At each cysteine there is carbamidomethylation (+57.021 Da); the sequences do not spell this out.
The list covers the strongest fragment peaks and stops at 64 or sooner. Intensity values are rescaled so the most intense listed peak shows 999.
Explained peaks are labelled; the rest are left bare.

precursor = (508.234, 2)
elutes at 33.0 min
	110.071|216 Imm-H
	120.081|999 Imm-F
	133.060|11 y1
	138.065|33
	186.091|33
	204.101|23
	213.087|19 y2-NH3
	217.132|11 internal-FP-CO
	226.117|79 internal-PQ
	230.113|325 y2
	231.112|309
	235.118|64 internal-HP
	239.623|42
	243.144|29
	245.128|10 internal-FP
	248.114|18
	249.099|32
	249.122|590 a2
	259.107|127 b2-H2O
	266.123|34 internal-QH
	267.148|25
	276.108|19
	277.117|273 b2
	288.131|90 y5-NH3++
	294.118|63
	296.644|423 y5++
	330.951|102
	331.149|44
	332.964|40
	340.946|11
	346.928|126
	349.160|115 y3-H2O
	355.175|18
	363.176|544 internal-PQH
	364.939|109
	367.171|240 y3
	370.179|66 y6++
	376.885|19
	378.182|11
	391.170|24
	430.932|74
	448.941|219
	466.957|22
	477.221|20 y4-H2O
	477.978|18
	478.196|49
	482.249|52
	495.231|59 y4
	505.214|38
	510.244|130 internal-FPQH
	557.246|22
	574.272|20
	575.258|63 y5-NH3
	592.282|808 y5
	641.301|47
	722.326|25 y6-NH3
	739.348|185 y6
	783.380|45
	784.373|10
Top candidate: EFFPQHPN
Confidence in the match: 0.99
Species: Homo sapiens
Precursor neutral mass: 1014.453 Da
Residues whose order the peaks leave open: E1-F2

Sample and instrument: Organism of origin: Homo sapiens. Fragmentation was carried out by HCD.